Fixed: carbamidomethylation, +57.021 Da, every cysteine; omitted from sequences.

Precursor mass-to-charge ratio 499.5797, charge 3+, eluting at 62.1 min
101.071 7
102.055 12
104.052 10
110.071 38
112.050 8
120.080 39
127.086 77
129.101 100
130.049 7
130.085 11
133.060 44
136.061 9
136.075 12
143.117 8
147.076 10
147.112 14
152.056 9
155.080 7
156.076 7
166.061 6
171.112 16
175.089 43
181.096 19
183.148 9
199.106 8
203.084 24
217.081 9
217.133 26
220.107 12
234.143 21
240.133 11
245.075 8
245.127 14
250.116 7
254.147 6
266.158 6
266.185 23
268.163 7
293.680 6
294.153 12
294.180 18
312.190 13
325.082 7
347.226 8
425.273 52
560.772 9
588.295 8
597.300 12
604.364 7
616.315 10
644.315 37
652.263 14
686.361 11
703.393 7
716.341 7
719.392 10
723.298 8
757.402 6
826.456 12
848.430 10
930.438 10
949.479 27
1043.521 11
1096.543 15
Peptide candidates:
1. AMTPFTEDEKISK, almost certain, 99%
PTMs: none; Chemical formula: C65H105N15O23S; Calculated mass: 1495.7228 Da; Precursor mass error: -3.7 ppm; Intensity explained: 36%; Cleavages seen: 10 of 12; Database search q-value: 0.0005; Taxon: Bacillus subtilis; Measured neutral mass: 1495.717 Da; Peptide ends: one end was not made by the enzyme; Order taken from the database: A1-M2, E9-K10
Annotation: 129.101 -> y1-H2O | 175.089 -> a2 | 120.080 -> immonium F | 949.479 -> y8 | 203.084 -> b2 | 234.143 -> y2 | 1096.543 -> y9 | 147.112 -> y1 | 102.055 -> immonium E | 597.300 -> y10(2+) | 130.085 -> y1-NH3 | 104.052 -> immonium M | 848.430 -> y7 | 719.392 -> y6 | 347.226 -> y3 | 588.295 -> y10-H2O(2+) | 604.364 -> y5 | 293.680 -> y5-H2O(2+)

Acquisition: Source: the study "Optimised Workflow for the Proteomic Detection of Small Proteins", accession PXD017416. The sample originates from Bacillus subtilis subsp. subtilis str. 168. Sample details: strain: 168 trp+; material: cells (intracellular proteins); extract: Lys-C digest; method: Q Exactive, HCD. Fragmentation technique: HCD.